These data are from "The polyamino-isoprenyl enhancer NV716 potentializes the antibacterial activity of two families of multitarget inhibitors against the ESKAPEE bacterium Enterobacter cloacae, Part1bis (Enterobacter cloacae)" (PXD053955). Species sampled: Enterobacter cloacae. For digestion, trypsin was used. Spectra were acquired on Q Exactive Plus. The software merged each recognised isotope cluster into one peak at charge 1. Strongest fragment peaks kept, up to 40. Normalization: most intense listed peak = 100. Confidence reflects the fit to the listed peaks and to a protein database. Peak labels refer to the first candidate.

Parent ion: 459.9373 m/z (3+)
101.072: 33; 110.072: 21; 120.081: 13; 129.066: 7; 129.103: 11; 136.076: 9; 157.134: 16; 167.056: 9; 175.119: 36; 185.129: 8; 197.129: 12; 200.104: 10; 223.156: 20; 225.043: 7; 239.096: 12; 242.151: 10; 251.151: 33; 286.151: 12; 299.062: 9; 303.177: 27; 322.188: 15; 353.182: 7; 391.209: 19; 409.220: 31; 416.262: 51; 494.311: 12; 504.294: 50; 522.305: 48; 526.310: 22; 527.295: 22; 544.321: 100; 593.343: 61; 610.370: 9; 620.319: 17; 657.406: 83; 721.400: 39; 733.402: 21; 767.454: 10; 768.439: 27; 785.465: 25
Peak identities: imm Q (101.072), imm H (110.072), internal IA-CO (157.134), y_1 (175.119), internal IA (185.129), internal AQ (200.104), a_2 (223.156), internal QI (242.151), b_2 (251.151), y_2-NH3 (286.151), y_2 (303.177), b_3 (322.188), b_4-H2O (391.209), b_4 (409.220), y_3 (416.262), a_5 (494.311), b_5-H2O (504.294), b_5 (522.305), y_4-H2O (526.310), y_4-NH3 (527.295), y_4 (544.321), b_6 (593.343), y_5 (657.406), b_7 (721.400), y_6-NH3 (768.439), y_6 (785.465)
Candidates:
- HIASIAQIQLQR (prob. 99%)
Chemical formula: C60H104N20O17
Theoretical neutral mass: 1376.7888 Da
Intensity explained: 84%
Cleavages seen: 10 of 11
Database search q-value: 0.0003